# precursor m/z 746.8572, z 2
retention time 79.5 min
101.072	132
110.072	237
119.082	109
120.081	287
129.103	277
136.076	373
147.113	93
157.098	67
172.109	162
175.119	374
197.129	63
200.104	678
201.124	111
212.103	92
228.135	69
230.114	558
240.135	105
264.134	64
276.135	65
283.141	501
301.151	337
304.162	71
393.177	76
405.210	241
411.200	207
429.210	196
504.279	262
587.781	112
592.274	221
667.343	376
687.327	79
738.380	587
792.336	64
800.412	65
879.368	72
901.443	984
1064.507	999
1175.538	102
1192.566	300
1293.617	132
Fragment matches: immonium Q (101.07) | immonium Y (136.08) | a2 (172.11) | y1 (175.12) | b2 (200.10) | internal VT (201.12) | internal TQ-H2O (212.10) | internal TQ (230.11) | b3-H2O (283.14) | b3 (301.15) | y2 (304.16) | internal TQY (393.18) | y3 (405.21) | b4-H2O (411.20) | b4 (429.21) | y4 (504.28) | y9-H2O++ (587.78) | b5 (592.27) | y5 (667.34) | y6 (738.38) | y7 (901.44) | y8 (1064.51) | y9-NH3 (1175.54) | y9 (1192.57) | y10 (1293.62)
Interpretation: (carb)-GVTQYYAYVTER
Confidence: very strong, 99%
Next best: none found
PTMs: carbamylation on the N-terminus | Monoisotopic mass: 1491.6994 Da | Share of listed intensity explained: 83% | Taxon: Homo sapiens | Precursor neutral mass: 1491.700 Da

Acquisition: Taxon: Homo sapiens. Recorded for this sample: material: bladder tissue; method: LC-MS/MS, Q Exactive HF. Digestion enzyme: trypsin. Which fragmentation method? HCD.